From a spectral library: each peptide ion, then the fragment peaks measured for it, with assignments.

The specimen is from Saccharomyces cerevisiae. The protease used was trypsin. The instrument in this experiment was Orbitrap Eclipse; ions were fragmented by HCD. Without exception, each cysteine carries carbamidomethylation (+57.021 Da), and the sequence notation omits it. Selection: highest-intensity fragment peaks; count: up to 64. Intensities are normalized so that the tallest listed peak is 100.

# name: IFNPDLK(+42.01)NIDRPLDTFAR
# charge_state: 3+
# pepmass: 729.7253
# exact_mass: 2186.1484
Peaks
(175.119 6.9) "y1",
(181.559 2.1),
(181.569 6.3),
(212.104 1.6) "int. NP",
(213.088 2.9) "int. PD",
(217.098 1.7),
(226.083 5.5),
(233.166 38.2) "a2",
(244.093 11.6),
(261.160 21.6) "b2",
(262.119 8.3) "int. FN",
(293.078 2.2),
(311.173 4.3),
(326.172 2.1) "int. PDL",
(339.167 3.4),
(357.178 3.8),
(375.204 7.9) "b3",
(437.252 3.4),
(488.274 9.5) "y8 2+",
(494.274 21.4) "y4",
(545.787 2.8) "y9 2+",
(598.990 1.9),
(599.324 2.7),
(602.329 2.2) "y10 2+",
(604.993 20.8) "y15 3+",
(607.358 3.3),
(609.302 1.9) "y5",
(631.658 4.6),
(637.337 2.5),
(659.351 10.7) "y11 2+",
(744.404 10.6) "y12 2+",
(754.427 4.3),
(765.426 1.8),
(800.945 31.8) "y13 2+",
(819.437 6.3) "y7",
(838.435 3.2),
(841.457 9.7),
(849.948 1.6) "y14-NH3 2+",
(850.448 2.2) "y14-NH3 2+ isotope",
(858.459 15.0) "y14 2+",
(863.448 2.8),
(895.473 1.9),
(897.979 2.1) "b15 2+",
(898.475 5.4) "y15-NH3 2+",
(906.986 100.0) "y15 2+",
(938.474 3.0),
(955.500 24.2) "y16-NH3 2+",
(964.007 53.3) "y16 2+",
(969.491 4.5),
(969.993 6.4),
(975.539 5.0) "y8",
(994.532 1.8),
(1029.030 1.7) "y17-NH3 2+",
(1037.542 19.4) "y17 2+",
(1043.026 9.6),
(1073.542 1.9) "y9-NH3",
(1085.545 3.1),
(1102.570 22.8),
(1107.618 1.8),
(1200.611 2.5),
(1215.655 3.6),
(1300.670 2.0) "y11-NH3",
(1319.700 7.2),
(1433.746 3.4)
Match probability: 0.99

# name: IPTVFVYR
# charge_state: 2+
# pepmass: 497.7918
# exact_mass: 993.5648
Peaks
(110.071 5.8),
(120.081 66.7) "imm(F)",
(126.091 35.9),
(130.086 20.8),
(136.076 14.0) "imm(Y)",
(143.070 7.0),
(157.097 9.6),
(159.092 25.0),
(167.082 7.4),
(171.113 7.2),
(175.108 15.3),
(175.119 32.7) "y1",
(181.562 19.6),
(181.572 7.7),
(183.149 9.9) "a2",
(199.108 6.1),
(203.103 7.8),
(228.135 9.3),
(246.156 6.8),
(251.128 6.3),
(269.137 6.8),
(272.176 6.8),
(314.150 6.5),
(341.176 9.5),
(359.186 15.4),
(359.241 7.0),
(369.171 7.8),
(371.135 6.7),
(377.196 10.3),
(386.215 6.5),
(387.181 31.7),
(397.165 6.3),
(405.191 39.4),
(415.176 14.6),
(423.202 58.1),
(431.202 11.1),
(433.186 17.2),
(441.248 18.5) "y7 2+",
(441.727 13.7),
(446.273 24.3),
(451.197 25.5),
(469.208 7.8),
(479.191 13.0),
(481.245 6.1),
(494.273 41.1),
(517.310 27.9),
(554.257 7.8),
(584.320 16.8) "y4",
(588.348 20.1),
(597.775 38.4),
(607.357 24.8),
(621.288 5.7),
(637.294 8.1),
(638.327 16.9),
(646.301 100.0),
(654.431 10.1),
(661.307 8.8),
(683.388 17.5) "y5",
(784.437 23.7) "y6",
(785.396 15.3),
(793.437 9.5),
(881.487 14.1) "y7",
(882.451 6.5),
(887.394 9.2)
Match probability: 0.99

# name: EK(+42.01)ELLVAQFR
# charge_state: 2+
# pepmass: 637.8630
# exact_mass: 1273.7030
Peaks
(120.081 3.3) "imm(F)",
(126.091 68.7) "imm(K(ac)-NH3)",
(129.066 3.8),
(136.076 2.9),
(143.118 2.2) "imm(K(ac))",
(171.113 2.6) "int. VA",
(175.119 12.5) "y1",
(181.568 11.8),
(199.108 4.1),
(215.140 3.1) "int. EL-CO",
(227.103 4.8),
(227.176 2.6) "int. LL",
(240.135 2.2),
(242.187 8.1),
(243.134 4.2) "int. EL",
(254.151 10.9),
(258.145 2.5),
(270.182 6.4),
(272.162 3.5) "a2",
(282.146 84.6) "b2-H2O",
(286.141 2.5),
(299.173 3.2) "int. VAQ",
(300.156 32.9) "b2",
(305.162 5.4) "y2-NH3",
(322.188 9.4) "y2",
(328.152 5.0),
(338.183 2.6),
(340.187 3.1),
(356.219 3.1) "int. ELL",
(357.178 2.3),
(383.267 4.4),
(411.189 94.9) "b3-H2O",
(413.241 4.7) "b7 2+",
(429.199 27.1) "b3",
(433.219 2.7) "y3-NH3",
(450.247 14.0) "y3",
(453.246 3.3),
(454.231 5.6),
(478.267 4.0),
(496.277 5.7),
(500.284 3.6),
(504.259 3.9) "y4-NH3",
(506.263 3.5),
(514.288 2.3) "a4",
(521.284 71.6) "y4",
(524.273 26.5) "b4-H2O",
(526.324 2.5) "int. K(+42.01)ELL",
(542.284 10.2) "b4",
(568.274 19.1),
(603.326 2.9) "y5-NH3",
(610.356 2.3),
(620.353 100.0) "y5",
(623.258 4.5),
(627.295 2.2),
(655.368 5.1) "b5",
(716.413 2.7) "y6-NH3",
(733.438 89.4) "y6",
(846.521 63.8) "y7",
(894.506 11.4),
(896.522 8.0),
(927.444 2.5),
(957.553 8.8) "y8-H2O",
(975.564 93.9) "y8",
(1007.592 4.2)
Match probability: 0.99

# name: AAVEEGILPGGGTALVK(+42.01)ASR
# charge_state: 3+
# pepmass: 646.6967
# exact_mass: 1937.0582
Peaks
(155.082 6.6) "int. PG",
(175.119 16.1) "y1",
(197.129 9.5),
(201.124 6.1) "int. VE-CO",
(212.104 9.9) "int. PGG",
(214.156 12.0) "a3",
(229.119 12.5) "int. VE",
(242.151 22.2) "b3",
(262.152 16.7) "y2",
(269.125 13.8) "int. PGGG",
(284.198 6.1) "int. GIL",
(300.157 14.1) "int. AVE",
(301.686 8.0) "y5 2+",
(316.115 8.9) "int. EEG",
(333.189 31.1) "y3",
(338.183 6.4),
(342.178 6.3),
(352.163 20.9),
(358.162 5.7) "int. VEE",
(358.228 6.5) "y6 2+",
(370.173 9.6) "int. PGGGT",
(371.193 10.7) "b4",
(383.194 10.1),
(401.204 6.0),
(411.189 7.4),
(412.257 15.6),
(423.200 14.1),
(429.199 13.3) "int. AVEE",
(441.210 8.3) "int. PGGGTA",
(451.267 6.6),
(465.247 5.9),
(500.236 9.6) "b5",
(503.295 73.1) "y4",
(528.268 5.8),
(536.284 6.8),
(554.294 13.4),
(557.258 25.0) "b6",
(569.324 45.3) "y12-H2O 2+",
(571.273 7.8),
(578.329 89.7) "y12 2+",
(602.364 100.0) "y5",
(625.321 7.1),
(625.866 7.4) "y13-H2O 2+",
(634.872 14.4) "y13 2+",
(642.348 15.4) "a7",
(653.361 5.9),
(670.342 38.2) "b7",
(715.448 83.6) "y6",
(754.426 25.1),
(783.427 22.4) "b8",
(786.485 55.4) "y7",
(827.402 11.2),
(827.904 15.1),
(878.439 8.2),
(882.485 24.9) "b19 2+",
(887.532 14.9) "y8",
(944.554 13.3) "y9",
(1001.576 22.9) "y10",
(1040.586 10.5) "y11-H2O",
(1052.590 27.8),
(1058.597 50.4) "y11",
(1123.627 17.4),
(1137.639 29.7) "y12-H2O",
(1155.650 65.9) "y12"
Match probability: 0.99